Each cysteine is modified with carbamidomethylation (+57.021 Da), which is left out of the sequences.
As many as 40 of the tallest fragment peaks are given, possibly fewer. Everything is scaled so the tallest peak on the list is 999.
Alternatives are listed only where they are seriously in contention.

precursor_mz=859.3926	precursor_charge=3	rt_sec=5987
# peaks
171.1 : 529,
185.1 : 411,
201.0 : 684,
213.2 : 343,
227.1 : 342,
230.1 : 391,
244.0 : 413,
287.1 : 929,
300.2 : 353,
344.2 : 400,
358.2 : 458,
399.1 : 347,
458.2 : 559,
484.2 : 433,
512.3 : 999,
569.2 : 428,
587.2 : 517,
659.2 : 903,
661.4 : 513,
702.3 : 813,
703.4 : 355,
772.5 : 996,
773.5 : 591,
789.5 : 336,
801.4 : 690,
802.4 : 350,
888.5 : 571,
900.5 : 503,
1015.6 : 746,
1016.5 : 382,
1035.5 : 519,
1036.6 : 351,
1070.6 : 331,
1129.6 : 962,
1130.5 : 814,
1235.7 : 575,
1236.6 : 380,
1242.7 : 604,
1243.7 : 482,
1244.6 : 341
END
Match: DPEGLFLQDNIVAEFSVDENGHM
Probability correct: 0.99
Next best: nothing close
Modifications: none
Monoisotopic mass: 2575.1537 Da
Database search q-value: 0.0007
Observed mass: 2575.156 Da
Termini: one end was not made by the enzyme
Order not shown by the fragments: D1-P2, E3-G4, F6-L7, A13-E14, H22-M23
Peak identities: 185.1 a2; 213.2 b2; 287.1 y2; 344.2 y3; 399.1 b4; 458.2 y4; 512.3 b5; 587.2 y5; 702.3 y6; 703.4 y6+i; 772.5 b7; 773.5 b7+i; 801.4 y7; 802.4 y7+i; 888.5 y8; 900.5 b8; 1015.6 b9; 1016.5 b9+i; 1035.5 y9; 1036.6 y9+i; 1129.6 b10; 1130.5 b10+i; 1235.7 y11; 1236.6 y11+i; 1242.7 b11; 1243.7 b11+i

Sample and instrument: Cleavage enzyme: trypsin. Fragmentation type: HCD. The fragment scans are low resolution (about ±0.5 m/z).